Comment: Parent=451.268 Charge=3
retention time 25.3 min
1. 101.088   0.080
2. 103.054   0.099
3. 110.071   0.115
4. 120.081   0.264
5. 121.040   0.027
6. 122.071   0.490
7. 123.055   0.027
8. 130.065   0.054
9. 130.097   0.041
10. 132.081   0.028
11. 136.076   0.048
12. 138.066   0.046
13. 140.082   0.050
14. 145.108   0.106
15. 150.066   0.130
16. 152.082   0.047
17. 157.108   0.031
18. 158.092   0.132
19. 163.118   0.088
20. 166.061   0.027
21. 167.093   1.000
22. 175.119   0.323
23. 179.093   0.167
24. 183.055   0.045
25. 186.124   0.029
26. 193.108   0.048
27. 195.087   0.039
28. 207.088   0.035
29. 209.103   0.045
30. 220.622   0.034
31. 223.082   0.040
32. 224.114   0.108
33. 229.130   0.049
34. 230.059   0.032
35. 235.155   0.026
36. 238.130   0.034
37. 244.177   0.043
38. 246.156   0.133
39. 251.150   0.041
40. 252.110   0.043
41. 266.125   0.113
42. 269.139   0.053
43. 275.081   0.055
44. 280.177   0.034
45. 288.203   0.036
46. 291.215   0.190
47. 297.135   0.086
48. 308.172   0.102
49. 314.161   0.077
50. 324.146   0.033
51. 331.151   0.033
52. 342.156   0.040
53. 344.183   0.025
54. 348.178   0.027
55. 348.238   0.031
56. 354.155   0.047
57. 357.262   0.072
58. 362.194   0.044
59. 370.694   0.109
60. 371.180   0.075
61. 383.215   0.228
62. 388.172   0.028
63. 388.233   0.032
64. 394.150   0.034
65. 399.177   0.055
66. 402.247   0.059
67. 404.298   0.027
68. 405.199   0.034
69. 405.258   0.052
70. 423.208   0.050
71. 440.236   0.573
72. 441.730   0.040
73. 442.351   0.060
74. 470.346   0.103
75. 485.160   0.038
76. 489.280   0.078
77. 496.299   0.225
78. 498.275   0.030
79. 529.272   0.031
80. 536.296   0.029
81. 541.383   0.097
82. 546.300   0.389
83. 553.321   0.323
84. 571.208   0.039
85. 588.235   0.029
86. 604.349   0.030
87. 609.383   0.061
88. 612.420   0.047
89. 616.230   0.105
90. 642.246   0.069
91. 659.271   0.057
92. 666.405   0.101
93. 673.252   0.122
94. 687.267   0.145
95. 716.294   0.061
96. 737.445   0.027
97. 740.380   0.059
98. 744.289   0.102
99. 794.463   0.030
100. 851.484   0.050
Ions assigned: y1 175.119; y2 288.203; y4 489.280; y5 546.300; y6 740.380; y6²⁺ 370.694; y8²⁺ 441.730; y9²⁺ 498.275; b1 244.177; b2 357.262; b3 470.346; b4 541.383; b5 612.420; y1-H2O 157.108; y1-NH3 158.092; y5-NH3 529.272; a3 442.351; imm. H 110.071; tag ion 145.108
Top candidate: [iTRAQ4plex]-VLIAAH[Carbamidomethyl]GNSLR
P(correct): 75%
Runners-up: anything else, probability 25%
Precursor neutral mass: 1350.782 Da

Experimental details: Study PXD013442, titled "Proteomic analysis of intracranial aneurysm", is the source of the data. The sample originates from Homo sapiens. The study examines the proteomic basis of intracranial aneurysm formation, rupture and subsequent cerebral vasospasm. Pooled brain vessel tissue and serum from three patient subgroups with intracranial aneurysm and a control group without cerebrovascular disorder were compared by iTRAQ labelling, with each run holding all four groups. Pooled tissue disrupted in liquid nitrogen, lysed in 0.5% SDS/100 mM TEAB, BCA assay; serum pooled and depleted with MARS-14 column; iTRAQ labelling; LC-MS/MS on LTQ Orbitrap. Sample details: material: brain vessel tissue; groups in itraq mix: control and three intracranial aneurysm subgroups (pooled). The digesting enzyme was trypsin. Note that the data were acquired on LTQ Orbitrap with HCD fragmentation.